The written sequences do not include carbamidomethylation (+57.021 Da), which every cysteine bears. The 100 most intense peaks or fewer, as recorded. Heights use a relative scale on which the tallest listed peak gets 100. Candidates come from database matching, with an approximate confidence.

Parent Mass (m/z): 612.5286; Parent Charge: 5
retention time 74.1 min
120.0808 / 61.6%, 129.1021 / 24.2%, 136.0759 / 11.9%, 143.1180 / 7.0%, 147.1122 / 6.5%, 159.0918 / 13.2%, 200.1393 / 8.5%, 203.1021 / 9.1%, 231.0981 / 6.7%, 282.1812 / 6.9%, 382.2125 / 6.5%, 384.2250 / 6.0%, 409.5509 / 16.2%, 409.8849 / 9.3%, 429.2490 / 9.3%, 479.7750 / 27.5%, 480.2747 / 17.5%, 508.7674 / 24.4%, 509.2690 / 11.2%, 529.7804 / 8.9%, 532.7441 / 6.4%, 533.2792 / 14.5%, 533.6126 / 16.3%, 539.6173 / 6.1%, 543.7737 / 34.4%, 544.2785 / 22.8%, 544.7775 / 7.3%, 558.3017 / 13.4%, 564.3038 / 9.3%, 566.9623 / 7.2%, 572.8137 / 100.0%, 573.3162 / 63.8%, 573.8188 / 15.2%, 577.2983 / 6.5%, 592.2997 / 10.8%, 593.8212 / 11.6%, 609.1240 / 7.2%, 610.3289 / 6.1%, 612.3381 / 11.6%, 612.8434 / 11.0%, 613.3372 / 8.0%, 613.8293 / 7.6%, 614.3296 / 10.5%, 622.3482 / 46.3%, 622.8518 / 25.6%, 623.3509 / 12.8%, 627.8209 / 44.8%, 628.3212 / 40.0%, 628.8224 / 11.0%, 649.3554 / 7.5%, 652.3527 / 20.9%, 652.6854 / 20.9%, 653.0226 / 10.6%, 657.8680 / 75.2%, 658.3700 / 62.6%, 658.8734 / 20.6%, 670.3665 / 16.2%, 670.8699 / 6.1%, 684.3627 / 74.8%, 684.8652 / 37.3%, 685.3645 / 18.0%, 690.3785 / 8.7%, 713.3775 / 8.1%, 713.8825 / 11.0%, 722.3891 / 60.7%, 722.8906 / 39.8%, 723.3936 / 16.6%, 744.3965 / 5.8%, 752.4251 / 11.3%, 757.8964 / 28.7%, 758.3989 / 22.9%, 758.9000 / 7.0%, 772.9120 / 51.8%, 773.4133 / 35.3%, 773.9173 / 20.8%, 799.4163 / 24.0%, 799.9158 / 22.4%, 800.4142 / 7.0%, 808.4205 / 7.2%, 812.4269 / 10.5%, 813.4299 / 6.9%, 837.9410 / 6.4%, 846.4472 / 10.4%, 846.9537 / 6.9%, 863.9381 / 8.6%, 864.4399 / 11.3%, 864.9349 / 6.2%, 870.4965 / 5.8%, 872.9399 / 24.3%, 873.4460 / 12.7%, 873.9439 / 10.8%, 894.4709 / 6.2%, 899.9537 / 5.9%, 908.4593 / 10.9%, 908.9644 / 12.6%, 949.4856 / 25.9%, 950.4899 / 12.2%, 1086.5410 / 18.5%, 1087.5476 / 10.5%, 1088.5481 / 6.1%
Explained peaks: 572.81 y9++; 657.87 y11++; 684.36 b12++; 573.32 y9++ iso1; 658.37 y11++ iso1; 120.08 imm(F); 722.39 y12++; 772.91 y13++; 622.35 y10++; 627.82 b11++; 628.32 b11++ iso1; 722.89 y12++ iso1; 684.87 b12++ iso1; 773.41 y13++ iso1; 543.77 b9++; 757.90 b13++; 479.78 y8++; 949.49 b8; 622.85 y10++ iso1; 872.94 b15++; 129.10 y1-H2O; 799.42 b14-H2O++; 758.40 b13++ iso1; 544.28 b9++ iso1; 799.92 b14-H2O++ iso1; 773.92 y13++ iso2; 658.87 y11++ iso2; 1086.54 b9; 685.36 b12++ iso2; 480.27 y8++ iso1; 723.39 y12++ iso2; 573.82 y9++ iso2; 159.09 imm(W); 623.35 y10++ iso2; 873.45 b15++ iso1; 908.96 b16++ iso1; 950.49 b8 iso1; 864.44 b15-H2O++ iso1; 713.88 y12-H2O++ iso1; 628.82 b11++ iso2; 908.46 b16++; 873.94 b15++ iso2; 592.30 b10++; 812.43 b7; 1087.55 b9 iso1; 846.45 y14++; 564.30 y9-NH3++; 429.25 y7++; 203.10 int(TT); 863.94 b15-H2O++; 713.38 y12-H2O++; 649.36 y11-NH3++; 544.78 b9++ iso2; 808.42 b14++; 609.12 prec-NH3^5; 758.90 b13++ iso2; 800.41 b14-H2O++ iso2; 813.43 b7 iso1; 846.95 y14++ iso1; 282.18 int(PAL); 231.10 int(TE); 382.21 y9+++; 147.11 y1; 837.94 y14-NH3++; 894.47 y15-NH3++; 864.93 b15-H2O++ iso2; 1088.55 b9 iso2
ID: [Carbamyl]-VIRSPSEHHPALFTEAVWTTRPAREK, probability 0.85
Modifications: carbamylation on the N-terminus
Mass error: +5.5 ppm
Cleavages seen: 14 of 25
Organism: Trichoplusia ni
Order not shown by the fragments: V1-E7, T20-E25

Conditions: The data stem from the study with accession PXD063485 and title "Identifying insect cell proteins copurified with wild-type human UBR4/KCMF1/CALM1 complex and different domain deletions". The sample was prepared from Trichoplusia ni. Recorded for this sample: strain: High Five cells; material: purified recombinant human UBR4/KCMF1/CALM1 complex with copurified insect proteins; extract: HisTrap affinity and size-exclusion purification. The digesting enzyme was trypsin. Fragmentation was carried out by HCD, with Orbitrap Exploris 480 as the instrument.